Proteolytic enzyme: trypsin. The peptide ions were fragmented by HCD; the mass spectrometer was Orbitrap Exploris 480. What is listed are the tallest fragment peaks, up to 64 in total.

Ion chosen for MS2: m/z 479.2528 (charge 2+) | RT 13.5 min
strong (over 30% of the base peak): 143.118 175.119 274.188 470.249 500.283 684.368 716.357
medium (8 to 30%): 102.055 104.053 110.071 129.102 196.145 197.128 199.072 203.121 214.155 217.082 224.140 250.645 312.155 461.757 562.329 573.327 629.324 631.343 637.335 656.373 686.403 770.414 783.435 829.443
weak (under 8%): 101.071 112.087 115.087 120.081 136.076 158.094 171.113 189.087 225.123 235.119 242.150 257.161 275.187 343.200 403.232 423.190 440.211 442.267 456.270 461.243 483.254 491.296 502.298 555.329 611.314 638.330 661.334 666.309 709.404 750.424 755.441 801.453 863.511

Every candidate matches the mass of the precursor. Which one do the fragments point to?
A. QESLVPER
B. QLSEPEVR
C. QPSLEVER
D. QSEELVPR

Answer: B

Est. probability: 99%
Peak identities: y1 at 175.119, y2 at 274.188, y3 at 403.232, y4 at 500.283, y4^2 at 250.645, y5 at 629.324, y6 at 716.357, y7 at 829.443, b2 at 242.150, y1-NH3 at 158.094, y2-NH3 at 257.161, y4-NH3 at 483.254, y5-H2O at 611.314, b2-H2O at 224.140, b2-NH3 at 225.123, b3-NH3 at 312.155, b4-H2O at 440.211, b6-H2O at 666.309, a1 at 101.071, a2 at 214.155, precursor-H2O^2 at 470.249, int. SE-CO at 189.087, int. SE-H2O at 199.072, int. SE at 217.082, imm. E at 102.055, imm. R-NH3 at 112.087